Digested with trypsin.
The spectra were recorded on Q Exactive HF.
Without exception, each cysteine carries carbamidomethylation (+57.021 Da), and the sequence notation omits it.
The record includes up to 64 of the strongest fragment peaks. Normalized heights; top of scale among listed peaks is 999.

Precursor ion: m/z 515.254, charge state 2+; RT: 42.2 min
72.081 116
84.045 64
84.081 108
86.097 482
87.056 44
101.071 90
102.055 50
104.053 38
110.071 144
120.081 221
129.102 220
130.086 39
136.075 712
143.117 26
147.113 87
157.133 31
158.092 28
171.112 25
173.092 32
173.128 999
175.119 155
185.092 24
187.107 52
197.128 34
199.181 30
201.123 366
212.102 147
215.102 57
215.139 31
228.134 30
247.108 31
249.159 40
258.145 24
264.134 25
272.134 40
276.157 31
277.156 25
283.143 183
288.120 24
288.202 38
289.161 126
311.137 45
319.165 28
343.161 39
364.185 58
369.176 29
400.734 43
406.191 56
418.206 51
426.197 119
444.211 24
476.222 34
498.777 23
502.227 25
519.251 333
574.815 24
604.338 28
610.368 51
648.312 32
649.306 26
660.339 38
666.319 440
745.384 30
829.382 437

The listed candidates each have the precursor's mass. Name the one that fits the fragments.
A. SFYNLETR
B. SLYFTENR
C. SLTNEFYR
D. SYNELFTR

Final answer: B, SLYFTENR. The counts of b and y ions that match are 1 for A, 8 for B, 3 for C and 1 for D.

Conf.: 99%
Interpreted peaks: 175.119 = y1, 289.161 = y2, 418.206 = y3, 519.251 = y4, 666.319 = y5, 829.382 = y6, 201.123 = b2, 364.185 = b3, 158.092 = y1-NH3, 272.134 = y2-NH3, 502.227 = y4-NH3, 648.312 = y5-H2O, 406.191 = y6-H2O^2+, 173.128 = a2, 249.159 = internal LY-CO, 277.156 = internal LY, 283.143 = internal YF-CO, 311.137 = internal YF, 84.045 = imm(E-H2O), 86.097 = imm(L/I), 87.056 = imm(N), 102.055 = imm(E), 120.081 = imm(F), 136.075 = imm(Y)